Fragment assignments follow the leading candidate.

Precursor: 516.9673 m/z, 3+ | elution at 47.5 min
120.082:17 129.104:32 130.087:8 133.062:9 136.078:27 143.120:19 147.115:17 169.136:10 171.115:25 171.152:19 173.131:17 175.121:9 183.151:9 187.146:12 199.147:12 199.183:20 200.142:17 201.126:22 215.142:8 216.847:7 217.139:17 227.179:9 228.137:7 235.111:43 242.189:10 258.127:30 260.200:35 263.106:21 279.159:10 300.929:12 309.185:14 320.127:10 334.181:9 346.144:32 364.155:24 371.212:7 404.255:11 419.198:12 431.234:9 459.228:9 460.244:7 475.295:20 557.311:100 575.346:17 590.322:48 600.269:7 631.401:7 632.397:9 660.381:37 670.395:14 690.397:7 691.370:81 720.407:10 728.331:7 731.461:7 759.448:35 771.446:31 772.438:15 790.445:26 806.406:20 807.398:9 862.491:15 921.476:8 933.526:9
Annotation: imm(F) (120.08) | y1-H2O (129.10) | y1-NH3 (130.09) | y1 (147.12) | b2 (242.19) | y2 (260.20) | internal DFG (320.13) | y4 (404.26) | internal DFGV (419.20) | y5 (475.30) | y6 (590.32) | b6 (660.38) | y7 (691.37) | b7 (759.45) | y8 (790.45)
Best candidate: LKDFGVVVTN[+0.9840]ASGLK
Match confidence: 0.99
Molecular formula: C70H117N17O22; Monoisotopic mass: 1547.8559 Da; Intensity explained: 33%; Measured neutral mass: 1547.880 Da; Residues the ladder does not order: L1-K2, D3-V6, S12-G13

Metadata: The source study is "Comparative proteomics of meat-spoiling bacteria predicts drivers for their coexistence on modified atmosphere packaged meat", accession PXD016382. Experimental condition: material: bacterial cells; medium: meat simulation medium; time: exponential growth phase. Peptides were generated by digestion with trypsin. Which instrument and fragmentation? Q Exactive HF-X and HCD.